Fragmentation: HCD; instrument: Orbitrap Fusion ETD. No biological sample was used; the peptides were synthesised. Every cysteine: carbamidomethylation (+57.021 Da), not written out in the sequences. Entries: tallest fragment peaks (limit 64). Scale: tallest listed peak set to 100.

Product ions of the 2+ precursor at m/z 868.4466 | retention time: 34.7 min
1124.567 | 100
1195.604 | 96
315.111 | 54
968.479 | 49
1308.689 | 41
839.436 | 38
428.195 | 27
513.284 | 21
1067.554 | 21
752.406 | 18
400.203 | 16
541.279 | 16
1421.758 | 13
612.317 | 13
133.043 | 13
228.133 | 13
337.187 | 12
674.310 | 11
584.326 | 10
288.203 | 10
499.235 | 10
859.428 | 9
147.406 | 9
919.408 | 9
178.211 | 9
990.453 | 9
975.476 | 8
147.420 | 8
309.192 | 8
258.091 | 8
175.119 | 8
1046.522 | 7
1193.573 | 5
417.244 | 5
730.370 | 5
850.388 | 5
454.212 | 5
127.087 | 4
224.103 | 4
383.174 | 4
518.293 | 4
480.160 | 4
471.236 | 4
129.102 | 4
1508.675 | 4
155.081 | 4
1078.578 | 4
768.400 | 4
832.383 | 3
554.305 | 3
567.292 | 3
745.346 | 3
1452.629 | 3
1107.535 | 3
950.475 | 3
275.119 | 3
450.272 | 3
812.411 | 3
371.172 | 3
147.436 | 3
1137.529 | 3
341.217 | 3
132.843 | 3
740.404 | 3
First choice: GPCLLAGVESPTHEIR
Confidence: 99%
Lower-ranked matches: none in contention
Calculated monoisotopic mass: 1734.8723 Da | Error: +3.7 ppm | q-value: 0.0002 | Precursor neutral mass: 1734.879 Da | Residues the ladder does not order: G1-P2, P11-T12
Peak identities: y1 = 175.119, y2 = 288.203, y3 = 417.244, y4 = 554.305, y6 = 752.406, y7 = 839.436, y8 = 968.479, y9 = 1067.554, y10 = 1124.567, y11 = 1195.604, y12 = 1308.689, y13 = 1421.758, b2 = 155.081, b3 = 315.111, b4 = 428.195, b5 = 541.279, b6 = 612.317, b8 = 768.400, y8-H2O = 950.475, y10-NH3 = 1107.535, a2 = 127.087, a4 = 400.203, a5 = 513.284, a6 = 584.326, a8 = 740.404, p-H2O(2+) = 859.428, int AGV = 228.133, int PC = 258.091, int LAGV = 341.217, int PCL = 371.172, C(cam) immonium = 133.043